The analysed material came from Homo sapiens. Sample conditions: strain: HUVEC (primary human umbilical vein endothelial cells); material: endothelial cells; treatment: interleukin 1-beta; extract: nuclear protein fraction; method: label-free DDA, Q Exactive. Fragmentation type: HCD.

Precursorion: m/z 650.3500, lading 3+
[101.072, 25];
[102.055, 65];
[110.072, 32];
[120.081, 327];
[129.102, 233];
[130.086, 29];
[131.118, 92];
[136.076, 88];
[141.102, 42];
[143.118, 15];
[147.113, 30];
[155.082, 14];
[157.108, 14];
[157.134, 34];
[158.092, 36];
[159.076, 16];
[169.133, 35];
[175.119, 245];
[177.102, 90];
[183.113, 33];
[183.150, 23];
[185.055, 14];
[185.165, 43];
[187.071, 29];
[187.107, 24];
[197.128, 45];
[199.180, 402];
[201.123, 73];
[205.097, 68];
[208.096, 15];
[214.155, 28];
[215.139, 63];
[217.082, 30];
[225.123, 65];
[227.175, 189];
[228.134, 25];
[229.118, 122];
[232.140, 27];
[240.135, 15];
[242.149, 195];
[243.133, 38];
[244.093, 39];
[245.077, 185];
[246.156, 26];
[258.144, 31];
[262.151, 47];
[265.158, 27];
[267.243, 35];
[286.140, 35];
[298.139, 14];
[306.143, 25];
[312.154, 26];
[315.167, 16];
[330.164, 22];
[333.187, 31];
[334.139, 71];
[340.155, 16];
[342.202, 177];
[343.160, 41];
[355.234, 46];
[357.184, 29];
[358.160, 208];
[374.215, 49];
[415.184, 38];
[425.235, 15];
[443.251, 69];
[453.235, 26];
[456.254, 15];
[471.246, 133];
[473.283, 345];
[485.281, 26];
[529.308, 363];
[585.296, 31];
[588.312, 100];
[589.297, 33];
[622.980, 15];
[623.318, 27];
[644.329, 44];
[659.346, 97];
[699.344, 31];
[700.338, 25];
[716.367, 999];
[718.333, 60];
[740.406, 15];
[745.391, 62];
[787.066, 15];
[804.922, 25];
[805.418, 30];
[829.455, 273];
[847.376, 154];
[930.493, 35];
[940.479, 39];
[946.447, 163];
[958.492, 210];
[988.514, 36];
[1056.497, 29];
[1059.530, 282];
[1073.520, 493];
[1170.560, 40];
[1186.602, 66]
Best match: (+42.01)-HIIPFILDEIGADVQAR (prob. 90%)
Formula: C89H141N23O26; Calculated monoisotopic mass: 1948.0418 Da; Explained intensity: 65%; Backbone bonds with an ion: 11 of 16; Neutral mass: 1948.028 Da
Interpreted peaks: y1+ at 175.119 | y2+ at 246.156 | y3+ at 374.215 | y4+ at 473.283 | y5+ at 588.312 | y6+ at 659.346 | y7+ at 716.367 | y8+ at 829.455 | y9+ at 958.492 | y10+ at 1073.520 | y11+ at 1186.602 | y1-H2O+ at 157.108 | y1-NH3+ at 158.092 | y3-NH3+ at 357.184 | y4-NH3+ at 456.254 | y7-NH3+ at 699.344 | y9-H2O+ at 940.479 | y10-NH3+ at 1056.497 | y11-NH3++ at 585.296 | AD-CO internal at 159.076 | AD internal at 187.071 | II-CO internal at 199.180 | LD-CO internal at 201.123 | EI-CO internal at 215.139 | DE-CO internal at 217.082 | EI-H2O internal at 225.123 | II internal at 227.175 | VQ internal at 228.134 | LD internal at 229.118 | IGA internal at 242.149 | EI internal at 243.133 | GAD internal at 244.093 | DE internal at 245.077 | ADV internal at 286.140 | ILD internal at 342.202 | DVQ internal at 343.160 | LDE internal at 358.160 | DEIG internal at 415.184 | ILDE internal at 471.246 | imm(Q) at 101.072 | imm(E) at 102.055 | imm(H) at 110.072 | imm(F) at 120.081